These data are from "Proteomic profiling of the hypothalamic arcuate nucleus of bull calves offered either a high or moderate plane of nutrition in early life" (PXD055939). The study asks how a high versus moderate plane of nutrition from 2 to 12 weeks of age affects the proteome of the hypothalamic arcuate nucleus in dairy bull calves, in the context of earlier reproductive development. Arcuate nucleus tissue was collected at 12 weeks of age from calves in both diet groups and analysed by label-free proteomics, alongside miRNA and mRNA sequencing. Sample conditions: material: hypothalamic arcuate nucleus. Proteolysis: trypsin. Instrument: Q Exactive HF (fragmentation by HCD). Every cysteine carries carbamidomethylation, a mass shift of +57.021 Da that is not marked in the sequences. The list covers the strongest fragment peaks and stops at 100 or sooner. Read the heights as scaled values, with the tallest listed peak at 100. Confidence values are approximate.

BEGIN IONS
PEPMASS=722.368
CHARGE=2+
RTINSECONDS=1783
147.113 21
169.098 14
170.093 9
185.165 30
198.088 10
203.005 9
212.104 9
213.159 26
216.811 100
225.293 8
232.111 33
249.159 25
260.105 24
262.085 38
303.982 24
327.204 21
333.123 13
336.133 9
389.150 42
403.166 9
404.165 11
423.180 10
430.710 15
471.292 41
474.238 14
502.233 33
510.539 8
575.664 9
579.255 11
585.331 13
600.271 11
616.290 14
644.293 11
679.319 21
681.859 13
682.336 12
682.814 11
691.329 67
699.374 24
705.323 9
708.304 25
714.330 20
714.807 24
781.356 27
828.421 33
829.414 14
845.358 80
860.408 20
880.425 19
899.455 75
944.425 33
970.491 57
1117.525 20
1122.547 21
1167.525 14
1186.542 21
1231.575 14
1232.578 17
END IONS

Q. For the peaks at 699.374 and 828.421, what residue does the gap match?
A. The interval measures 129.047 and matches glutamate (E), residue mass 129.043.

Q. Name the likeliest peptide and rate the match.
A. VLNM[Oxidation]AAENNPNIK
Reliability: confident, 99%
Other candidates: n/a

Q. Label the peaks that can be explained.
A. 147.11 (y1), 471.29 (y4), 585.33 (y5), 699.37 (y6), 828.42 (y7), 899.46 (y8), 970.49 (y9), 1117.53 (y10), 1231.58 (y11), 616.29 (y11(2+)), 213.16 (b2), 327.20 (b3), 474.24 (b4), 1167.53 (b11-NH3), 185.17 (a2), 333.12 (internal-NM[Oxidation]A), 1232.58 (y11 M+1)

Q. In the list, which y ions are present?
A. y1, y4, y5, y6, y7, y8, y9, y10 and y11.

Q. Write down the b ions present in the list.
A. b2, b3 and b4.